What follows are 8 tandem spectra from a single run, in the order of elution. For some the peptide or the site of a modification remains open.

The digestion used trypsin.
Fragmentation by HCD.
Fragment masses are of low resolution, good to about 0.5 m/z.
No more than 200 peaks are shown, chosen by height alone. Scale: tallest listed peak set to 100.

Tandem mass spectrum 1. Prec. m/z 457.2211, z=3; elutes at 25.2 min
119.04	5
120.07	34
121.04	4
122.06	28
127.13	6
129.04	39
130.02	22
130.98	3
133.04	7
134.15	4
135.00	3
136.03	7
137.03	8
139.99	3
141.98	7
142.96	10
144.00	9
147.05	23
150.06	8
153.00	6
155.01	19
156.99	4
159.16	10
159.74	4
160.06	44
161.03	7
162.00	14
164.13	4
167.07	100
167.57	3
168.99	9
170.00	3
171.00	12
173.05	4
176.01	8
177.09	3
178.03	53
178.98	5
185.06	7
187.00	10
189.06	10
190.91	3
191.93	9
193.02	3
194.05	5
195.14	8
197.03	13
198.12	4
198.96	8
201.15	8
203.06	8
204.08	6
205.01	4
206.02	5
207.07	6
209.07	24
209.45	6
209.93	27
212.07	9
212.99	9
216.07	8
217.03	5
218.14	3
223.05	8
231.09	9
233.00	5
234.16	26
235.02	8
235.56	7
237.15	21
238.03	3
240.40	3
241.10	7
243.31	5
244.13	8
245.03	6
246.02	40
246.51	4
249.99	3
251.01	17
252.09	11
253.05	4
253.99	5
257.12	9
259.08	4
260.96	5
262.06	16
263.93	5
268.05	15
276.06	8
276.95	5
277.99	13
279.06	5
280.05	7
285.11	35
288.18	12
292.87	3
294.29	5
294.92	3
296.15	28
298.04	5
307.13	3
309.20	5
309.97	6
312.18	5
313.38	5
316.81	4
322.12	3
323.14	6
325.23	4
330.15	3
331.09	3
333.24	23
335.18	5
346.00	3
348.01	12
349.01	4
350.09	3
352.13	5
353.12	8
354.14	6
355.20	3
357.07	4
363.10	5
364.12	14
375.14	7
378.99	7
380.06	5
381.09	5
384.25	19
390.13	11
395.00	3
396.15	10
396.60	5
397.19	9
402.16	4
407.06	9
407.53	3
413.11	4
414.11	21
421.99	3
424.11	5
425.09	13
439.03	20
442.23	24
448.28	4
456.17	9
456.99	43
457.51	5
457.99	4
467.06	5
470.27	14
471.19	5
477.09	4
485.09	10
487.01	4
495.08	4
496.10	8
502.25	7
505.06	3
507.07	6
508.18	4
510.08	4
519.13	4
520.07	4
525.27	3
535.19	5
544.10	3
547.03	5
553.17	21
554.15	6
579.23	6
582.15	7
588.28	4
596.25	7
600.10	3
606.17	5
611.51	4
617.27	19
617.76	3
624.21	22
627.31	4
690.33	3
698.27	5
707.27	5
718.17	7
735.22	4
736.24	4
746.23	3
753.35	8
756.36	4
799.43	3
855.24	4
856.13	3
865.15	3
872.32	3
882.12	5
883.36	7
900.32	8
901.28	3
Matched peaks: 167.07 a1; 129.04 y1-H2O; 120.07 imm(F); 296.15 b2; 234.16 y2; 147.05 y1; 333.24 y3; 624.21 b5; 553.17 b4; 617.27 y5; 268.05 a2; 470.27 y4; 425.09 b3; 900.32 b7; 554.15 b4 isotope; 471.19 y4 isotope; 901.28 b7 isotope
Match: H(+57.02)TEQAEFHVSK (confidence 55%); else (+57.02)-HTEQAEFHVSK (confidence 20%); else other (confidence 25%)
Positional isomers that this scan does not fully resolve.

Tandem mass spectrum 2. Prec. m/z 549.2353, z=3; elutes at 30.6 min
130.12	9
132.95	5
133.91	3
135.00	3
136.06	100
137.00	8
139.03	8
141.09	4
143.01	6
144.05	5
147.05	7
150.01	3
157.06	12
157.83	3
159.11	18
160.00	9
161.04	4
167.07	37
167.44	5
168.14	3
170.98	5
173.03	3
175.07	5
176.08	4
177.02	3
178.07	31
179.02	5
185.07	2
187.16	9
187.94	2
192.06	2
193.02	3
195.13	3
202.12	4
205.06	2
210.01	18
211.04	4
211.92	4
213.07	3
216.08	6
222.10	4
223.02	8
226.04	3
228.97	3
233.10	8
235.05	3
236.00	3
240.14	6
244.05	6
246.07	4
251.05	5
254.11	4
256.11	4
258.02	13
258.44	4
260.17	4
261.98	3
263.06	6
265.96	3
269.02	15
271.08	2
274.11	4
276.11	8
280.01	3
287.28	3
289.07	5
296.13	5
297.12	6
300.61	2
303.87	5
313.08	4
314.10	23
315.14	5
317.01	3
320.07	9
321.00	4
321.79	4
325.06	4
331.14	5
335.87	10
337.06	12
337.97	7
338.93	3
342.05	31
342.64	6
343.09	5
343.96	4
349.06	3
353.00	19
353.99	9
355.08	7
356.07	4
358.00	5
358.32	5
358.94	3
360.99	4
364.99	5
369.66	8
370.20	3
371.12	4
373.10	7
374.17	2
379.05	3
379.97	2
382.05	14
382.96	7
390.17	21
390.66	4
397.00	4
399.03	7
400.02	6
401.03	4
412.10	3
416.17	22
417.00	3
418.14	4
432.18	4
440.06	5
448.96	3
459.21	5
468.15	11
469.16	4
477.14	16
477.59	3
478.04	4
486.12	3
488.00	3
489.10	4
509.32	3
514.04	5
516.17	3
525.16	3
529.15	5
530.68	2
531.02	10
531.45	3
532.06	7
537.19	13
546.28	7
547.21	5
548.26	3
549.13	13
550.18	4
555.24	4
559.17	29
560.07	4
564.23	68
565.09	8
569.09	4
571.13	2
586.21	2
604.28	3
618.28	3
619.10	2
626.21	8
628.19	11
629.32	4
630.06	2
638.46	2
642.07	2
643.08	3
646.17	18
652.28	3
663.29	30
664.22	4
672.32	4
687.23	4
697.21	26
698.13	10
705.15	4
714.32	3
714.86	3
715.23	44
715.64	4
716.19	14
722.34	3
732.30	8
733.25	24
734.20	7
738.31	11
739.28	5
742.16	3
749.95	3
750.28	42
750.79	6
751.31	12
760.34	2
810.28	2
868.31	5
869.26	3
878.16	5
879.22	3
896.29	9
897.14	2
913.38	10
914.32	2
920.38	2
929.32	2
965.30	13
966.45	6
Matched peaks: 136.06 imm(Y); 564.23 y5; 715.23 b6-H2O; 750.28 y7 or b13++; 167.07 a1; 342.05 b2; 663.29 y6; 559.17 b4; 733.25 b6; 314.10 a2; 390.17 y3; 646.17 b5; 477.14 y4; 965.30 b8-H2O; 628.19 b5-H2O; 913.38 y8; 896.29 b7; 565.09 y5 isotope; 276.11 y2; 734.20 b6 isotope; 147.05 y1; 966.45 b8-H2O isotope; 664.22 y6 isotope; 560.07 b4 isotope; 629.32 b5-H2O isotope; 914.32 y8 isotope; 897.14 b7 isotope
Match: H(+57.02)FGC(+57.02)SSYSVSSNEK (confidence 55%); else (+57.02)-HFGC(+57.02)SSYSVSSNEK (confidence 20%); else other (confidence 25%)
Positional isomers that this scan does not fully resolve.

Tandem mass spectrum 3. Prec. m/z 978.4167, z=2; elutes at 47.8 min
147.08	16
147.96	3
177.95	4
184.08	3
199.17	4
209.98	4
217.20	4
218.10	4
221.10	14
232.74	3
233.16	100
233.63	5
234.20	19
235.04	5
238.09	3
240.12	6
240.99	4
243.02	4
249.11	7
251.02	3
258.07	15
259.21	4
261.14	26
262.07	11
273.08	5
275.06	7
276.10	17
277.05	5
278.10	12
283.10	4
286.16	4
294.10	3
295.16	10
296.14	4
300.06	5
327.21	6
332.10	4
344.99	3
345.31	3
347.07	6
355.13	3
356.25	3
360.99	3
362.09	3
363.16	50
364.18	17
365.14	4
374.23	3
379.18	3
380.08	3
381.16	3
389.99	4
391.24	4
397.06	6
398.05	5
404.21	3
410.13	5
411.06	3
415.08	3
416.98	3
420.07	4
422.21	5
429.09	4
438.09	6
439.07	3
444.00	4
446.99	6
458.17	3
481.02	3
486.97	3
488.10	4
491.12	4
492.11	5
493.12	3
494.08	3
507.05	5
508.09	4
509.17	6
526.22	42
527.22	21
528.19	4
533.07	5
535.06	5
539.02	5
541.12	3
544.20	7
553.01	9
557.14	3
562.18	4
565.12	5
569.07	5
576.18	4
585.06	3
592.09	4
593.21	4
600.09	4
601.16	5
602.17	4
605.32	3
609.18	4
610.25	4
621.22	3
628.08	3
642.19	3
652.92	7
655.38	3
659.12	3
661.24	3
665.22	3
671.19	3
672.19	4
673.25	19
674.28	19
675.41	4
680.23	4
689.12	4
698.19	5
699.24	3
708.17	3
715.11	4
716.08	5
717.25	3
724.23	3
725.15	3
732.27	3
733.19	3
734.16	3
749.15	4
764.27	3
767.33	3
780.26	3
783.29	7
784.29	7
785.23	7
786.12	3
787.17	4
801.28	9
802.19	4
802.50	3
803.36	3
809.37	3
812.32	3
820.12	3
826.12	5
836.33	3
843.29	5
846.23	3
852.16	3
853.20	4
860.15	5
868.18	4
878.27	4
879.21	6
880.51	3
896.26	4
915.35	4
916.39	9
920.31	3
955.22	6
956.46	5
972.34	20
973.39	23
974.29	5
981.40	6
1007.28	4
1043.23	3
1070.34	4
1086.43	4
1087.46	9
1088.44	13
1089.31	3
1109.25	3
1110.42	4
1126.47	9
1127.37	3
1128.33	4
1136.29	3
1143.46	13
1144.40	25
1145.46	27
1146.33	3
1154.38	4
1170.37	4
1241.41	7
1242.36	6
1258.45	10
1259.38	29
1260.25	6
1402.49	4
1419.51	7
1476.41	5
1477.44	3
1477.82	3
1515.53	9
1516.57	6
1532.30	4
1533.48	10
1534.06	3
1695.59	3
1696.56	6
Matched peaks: 233.16 a2; 363.16 y3; 526.22 y4; 261.14 b2; 1144.40 y10; 973.39 y8; 673.25 y5; 364.18 y3 isotope; 276.10 y2; 147.08 y1; 258.07 y2-H2O; 1258.45 y11; 1126.47 y10-H2O; 801.28 y6; 1087.46 y9; 916.39 y7; 1515.53 y14-NH3; 783.29 y6-H2O; 509.17 y4-NH3; 1516.57 y14-NH3 isotope; 698.19 b6; 974.29 y8 isotope; 680.23 b6-H2O; 802.19 y6 isotope; 1695.59 y15; 699.24 b6 isotope; 812.32 b7
Match: FIYGGC(+57.02)NGNGN(+0.98)QFYSEK (confidence 70%); else FIYGGC(+57.02)NGN(+0.98)GNQFYSEK (confidence 20%)
Positional isomers that this scan does not fully resolve.

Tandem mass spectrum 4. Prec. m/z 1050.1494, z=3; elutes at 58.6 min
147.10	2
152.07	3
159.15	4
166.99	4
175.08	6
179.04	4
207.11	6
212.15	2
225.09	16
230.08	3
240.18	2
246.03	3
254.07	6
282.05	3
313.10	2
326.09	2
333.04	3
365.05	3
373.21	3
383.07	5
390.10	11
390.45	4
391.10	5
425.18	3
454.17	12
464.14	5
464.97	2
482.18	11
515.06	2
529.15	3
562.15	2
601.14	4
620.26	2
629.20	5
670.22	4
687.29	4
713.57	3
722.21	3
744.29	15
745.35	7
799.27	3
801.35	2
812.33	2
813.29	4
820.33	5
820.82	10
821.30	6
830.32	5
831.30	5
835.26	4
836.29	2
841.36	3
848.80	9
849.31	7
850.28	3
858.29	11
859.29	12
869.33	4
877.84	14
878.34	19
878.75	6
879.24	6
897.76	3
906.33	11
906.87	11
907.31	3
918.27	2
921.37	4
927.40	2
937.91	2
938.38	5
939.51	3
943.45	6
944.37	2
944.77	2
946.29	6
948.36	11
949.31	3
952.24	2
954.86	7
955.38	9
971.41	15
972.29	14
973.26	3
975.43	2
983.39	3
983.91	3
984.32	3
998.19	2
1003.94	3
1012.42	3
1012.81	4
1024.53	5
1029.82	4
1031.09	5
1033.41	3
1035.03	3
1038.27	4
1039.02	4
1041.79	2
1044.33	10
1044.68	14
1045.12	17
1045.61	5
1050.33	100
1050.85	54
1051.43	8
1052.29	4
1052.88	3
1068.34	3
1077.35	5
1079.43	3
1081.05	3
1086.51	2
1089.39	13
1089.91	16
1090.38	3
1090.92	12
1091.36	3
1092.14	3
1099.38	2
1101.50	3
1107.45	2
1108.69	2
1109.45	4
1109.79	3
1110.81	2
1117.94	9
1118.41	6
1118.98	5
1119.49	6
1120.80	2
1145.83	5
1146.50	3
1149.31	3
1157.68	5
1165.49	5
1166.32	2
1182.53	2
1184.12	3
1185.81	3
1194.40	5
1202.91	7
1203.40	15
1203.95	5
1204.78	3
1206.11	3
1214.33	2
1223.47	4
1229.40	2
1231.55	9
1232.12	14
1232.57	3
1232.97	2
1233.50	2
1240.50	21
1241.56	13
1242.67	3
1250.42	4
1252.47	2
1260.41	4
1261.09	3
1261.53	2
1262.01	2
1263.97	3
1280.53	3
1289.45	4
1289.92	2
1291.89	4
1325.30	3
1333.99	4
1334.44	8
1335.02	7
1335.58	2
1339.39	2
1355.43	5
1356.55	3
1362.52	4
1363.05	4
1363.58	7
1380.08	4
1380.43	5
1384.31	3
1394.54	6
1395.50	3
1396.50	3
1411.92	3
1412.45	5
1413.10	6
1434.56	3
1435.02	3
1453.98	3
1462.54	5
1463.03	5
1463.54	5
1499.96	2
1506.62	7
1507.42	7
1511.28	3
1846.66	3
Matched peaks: nothing assigned
Match: no confident match

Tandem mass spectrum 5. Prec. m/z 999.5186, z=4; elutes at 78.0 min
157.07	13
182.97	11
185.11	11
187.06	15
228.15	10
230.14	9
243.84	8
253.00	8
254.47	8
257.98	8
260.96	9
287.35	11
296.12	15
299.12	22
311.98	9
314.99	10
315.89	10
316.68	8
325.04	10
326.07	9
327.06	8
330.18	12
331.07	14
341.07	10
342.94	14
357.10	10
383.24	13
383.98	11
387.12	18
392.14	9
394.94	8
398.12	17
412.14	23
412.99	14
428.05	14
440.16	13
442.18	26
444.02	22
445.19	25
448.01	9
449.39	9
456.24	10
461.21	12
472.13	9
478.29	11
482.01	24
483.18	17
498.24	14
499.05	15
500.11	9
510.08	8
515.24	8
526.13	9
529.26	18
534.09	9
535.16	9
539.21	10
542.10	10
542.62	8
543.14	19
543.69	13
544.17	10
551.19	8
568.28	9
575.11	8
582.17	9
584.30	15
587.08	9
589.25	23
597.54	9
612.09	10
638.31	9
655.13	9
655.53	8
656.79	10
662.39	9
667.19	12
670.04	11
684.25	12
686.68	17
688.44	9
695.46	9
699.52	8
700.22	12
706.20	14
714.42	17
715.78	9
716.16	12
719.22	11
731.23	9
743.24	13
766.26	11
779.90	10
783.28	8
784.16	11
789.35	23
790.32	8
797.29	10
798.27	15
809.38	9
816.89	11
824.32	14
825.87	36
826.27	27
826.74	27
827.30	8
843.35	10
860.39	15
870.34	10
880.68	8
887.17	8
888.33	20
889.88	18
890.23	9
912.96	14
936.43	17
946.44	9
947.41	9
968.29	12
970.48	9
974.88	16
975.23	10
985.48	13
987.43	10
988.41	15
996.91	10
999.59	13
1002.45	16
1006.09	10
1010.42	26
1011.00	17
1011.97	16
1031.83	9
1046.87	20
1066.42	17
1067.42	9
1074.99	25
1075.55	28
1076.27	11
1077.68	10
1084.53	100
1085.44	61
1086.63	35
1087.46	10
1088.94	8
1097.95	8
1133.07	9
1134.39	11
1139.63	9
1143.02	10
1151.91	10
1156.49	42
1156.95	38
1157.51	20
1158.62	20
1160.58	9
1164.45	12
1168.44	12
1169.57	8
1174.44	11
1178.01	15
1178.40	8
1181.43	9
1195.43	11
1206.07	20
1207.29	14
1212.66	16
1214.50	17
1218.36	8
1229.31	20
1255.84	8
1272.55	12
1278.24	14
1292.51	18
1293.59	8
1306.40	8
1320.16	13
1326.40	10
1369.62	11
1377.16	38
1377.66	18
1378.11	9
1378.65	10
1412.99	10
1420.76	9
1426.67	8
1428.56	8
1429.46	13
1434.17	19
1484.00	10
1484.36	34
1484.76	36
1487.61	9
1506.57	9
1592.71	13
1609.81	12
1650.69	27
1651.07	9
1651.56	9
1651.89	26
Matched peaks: nothing assigned
Match: unassigned

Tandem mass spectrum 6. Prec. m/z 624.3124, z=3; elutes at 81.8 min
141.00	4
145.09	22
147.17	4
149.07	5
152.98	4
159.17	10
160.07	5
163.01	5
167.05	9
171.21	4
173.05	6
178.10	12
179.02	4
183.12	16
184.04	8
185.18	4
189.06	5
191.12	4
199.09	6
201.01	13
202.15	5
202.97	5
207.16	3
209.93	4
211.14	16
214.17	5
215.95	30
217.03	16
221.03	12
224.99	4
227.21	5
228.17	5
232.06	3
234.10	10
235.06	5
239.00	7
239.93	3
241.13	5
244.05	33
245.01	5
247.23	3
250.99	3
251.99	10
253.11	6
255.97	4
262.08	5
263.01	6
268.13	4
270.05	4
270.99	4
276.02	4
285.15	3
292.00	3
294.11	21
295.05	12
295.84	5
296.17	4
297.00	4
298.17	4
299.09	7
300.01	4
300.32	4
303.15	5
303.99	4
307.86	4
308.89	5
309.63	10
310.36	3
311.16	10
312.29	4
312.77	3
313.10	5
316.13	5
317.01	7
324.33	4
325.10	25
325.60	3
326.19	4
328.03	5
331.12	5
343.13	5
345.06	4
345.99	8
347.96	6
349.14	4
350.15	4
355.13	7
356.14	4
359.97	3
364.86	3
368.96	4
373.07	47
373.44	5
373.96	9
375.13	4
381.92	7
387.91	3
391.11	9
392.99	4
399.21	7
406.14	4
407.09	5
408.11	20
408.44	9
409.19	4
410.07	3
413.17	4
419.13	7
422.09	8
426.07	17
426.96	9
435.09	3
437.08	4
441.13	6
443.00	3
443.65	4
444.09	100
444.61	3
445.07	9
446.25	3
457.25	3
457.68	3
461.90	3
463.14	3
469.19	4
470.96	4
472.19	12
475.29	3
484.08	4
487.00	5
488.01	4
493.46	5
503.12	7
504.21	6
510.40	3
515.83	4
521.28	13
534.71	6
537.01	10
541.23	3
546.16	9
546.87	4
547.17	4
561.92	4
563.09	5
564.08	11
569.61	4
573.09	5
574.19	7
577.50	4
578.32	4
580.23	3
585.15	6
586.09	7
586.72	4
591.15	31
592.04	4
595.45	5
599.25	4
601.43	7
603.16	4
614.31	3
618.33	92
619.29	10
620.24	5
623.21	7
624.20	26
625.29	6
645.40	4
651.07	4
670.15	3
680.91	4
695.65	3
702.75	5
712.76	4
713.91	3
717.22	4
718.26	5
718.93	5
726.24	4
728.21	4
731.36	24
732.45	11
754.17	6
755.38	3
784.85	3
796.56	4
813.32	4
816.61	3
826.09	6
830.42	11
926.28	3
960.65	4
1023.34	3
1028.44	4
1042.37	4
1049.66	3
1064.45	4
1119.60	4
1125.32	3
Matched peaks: 444.09 b4; 618.33 y5; 373.07 b3; 244.05 b2; 591.15 b5; 215.95 a2; 731.36 y6; 145.09 a1; 294.11 y2; 408.11 y3; 426.07 b4-H2O; 521.28 y4; 830.42 y7; 619.29 y5 isotope; 309.63 y5++; 391.11 y3-NH3; 173.05 b1; 592.04 b5 isotope
Match: (+57.02)-DAEAFYASEVLPINFK (confidence 85%); else other (confidence 15%)
Modifications: carbamidomethylation on the N-terminus
Elemental formula: C87H127N19O27
Calculated monoisotopic mass: 1869.9149 Da
Residues whose order the peaks leave open: Y6-E9, F15-K16

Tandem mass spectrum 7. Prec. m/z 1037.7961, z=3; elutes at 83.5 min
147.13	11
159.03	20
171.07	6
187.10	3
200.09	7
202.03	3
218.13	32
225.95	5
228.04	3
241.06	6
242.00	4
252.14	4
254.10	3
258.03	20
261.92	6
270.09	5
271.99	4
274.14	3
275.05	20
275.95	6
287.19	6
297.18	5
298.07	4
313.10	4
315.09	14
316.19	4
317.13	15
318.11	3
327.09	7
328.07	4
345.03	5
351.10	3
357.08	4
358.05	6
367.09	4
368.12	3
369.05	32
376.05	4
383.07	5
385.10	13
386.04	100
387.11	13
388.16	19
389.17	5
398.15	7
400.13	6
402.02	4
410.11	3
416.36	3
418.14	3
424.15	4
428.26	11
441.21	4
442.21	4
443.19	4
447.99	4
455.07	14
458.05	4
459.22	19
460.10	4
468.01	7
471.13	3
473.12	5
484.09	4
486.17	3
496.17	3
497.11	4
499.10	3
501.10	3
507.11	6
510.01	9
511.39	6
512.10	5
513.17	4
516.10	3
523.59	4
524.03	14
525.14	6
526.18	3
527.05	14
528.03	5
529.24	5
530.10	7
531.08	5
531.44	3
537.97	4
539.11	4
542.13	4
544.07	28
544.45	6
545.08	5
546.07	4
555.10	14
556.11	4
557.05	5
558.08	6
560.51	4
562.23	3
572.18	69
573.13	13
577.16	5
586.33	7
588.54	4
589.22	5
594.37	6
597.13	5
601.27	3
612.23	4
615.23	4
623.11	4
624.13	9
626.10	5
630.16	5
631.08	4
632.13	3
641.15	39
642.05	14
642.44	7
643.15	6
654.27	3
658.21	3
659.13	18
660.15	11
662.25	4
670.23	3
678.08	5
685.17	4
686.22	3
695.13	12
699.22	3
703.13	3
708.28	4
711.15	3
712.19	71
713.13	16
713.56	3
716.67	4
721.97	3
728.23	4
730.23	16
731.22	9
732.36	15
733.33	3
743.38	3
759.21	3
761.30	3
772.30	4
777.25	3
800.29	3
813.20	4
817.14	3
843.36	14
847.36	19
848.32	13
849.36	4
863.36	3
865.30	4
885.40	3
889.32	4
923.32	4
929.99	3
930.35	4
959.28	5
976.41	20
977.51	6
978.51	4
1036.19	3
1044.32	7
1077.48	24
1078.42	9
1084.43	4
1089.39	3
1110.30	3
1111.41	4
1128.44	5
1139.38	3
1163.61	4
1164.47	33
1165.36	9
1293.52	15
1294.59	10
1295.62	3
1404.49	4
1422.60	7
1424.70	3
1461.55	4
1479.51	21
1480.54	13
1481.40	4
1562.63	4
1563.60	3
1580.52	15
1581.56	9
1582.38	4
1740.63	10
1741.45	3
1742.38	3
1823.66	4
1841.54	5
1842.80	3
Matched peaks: nothing assigned
Match: unknown

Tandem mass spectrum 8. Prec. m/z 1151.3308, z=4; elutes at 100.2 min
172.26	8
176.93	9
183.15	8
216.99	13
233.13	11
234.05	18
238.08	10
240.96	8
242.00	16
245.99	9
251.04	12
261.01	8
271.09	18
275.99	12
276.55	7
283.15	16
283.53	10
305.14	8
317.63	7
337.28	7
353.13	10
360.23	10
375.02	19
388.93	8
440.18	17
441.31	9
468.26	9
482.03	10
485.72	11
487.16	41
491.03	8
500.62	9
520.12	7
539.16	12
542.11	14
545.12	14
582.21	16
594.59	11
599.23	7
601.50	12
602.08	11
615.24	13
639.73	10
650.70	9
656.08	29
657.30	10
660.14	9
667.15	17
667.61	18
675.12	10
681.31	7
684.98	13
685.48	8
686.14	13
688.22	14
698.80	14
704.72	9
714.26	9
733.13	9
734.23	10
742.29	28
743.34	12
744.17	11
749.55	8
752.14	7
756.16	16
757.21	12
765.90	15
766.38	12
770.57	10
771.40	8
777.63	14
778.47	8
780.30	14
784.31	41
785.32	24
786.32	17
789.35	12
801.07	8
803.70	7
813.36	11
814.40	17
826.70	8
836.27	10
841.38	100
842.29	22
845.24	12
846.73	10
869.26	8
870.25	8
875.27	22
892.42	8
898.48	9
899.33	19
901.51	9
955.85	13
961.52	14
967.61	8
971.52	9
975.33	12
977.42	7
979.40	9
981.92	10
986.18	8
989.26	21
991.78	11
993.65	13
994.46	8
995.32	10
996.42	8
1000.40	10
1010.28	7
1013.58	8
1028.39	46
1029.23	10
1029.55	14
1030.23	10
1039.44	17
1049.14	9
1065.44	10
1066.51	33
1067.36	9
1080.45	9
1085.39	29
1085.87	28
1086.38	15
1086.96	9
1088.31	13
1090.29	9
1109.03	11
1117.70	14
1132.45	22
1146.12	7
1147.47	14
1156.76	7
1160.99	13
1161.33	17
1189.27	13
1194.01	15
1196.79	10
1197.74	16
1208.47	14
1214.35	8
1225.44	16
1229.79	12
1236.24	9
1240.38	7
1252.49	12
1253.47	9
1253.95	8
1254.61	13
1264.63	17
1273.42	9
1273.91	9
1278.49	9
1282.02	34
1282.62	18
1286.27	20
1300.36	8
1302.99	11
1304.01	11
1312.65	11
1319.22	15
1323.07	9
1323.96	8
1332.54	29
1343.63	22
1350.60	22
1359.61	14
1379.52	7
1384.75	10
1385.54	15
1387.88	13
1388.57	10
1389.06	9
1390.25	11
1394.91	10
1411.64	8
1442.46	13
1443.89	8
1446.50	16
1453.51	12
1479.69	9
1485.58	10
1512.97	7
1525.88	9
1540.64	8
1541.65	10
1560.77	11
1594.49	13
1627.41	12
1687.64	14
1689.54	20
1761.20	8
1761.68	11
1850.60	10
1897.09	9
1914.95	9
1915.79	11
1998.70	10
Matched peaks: 841.38 b15++; 784.31 b7; 1282.02 y20++; 1066.51 b10; 1085.39 y8; 785.32 b7 isotope; 875.27 y6; 440.18 y3; 1225.44 y19++; 1687.64 y13; 251.04 b2; 1915.79 y15 isotope; 1541.65 y12 isotope; 1067.36 b10 isotope; 1914.95 y15; 1525.88 y24++; 1540.64 y12; 520.12 b5-H2O
Match: LHTDAFVPGQPFELQFLVLENEYQVFVNNKPIC(+57.02)QFAH(+57.02)R (confidence 35%); else other (confidence 65%)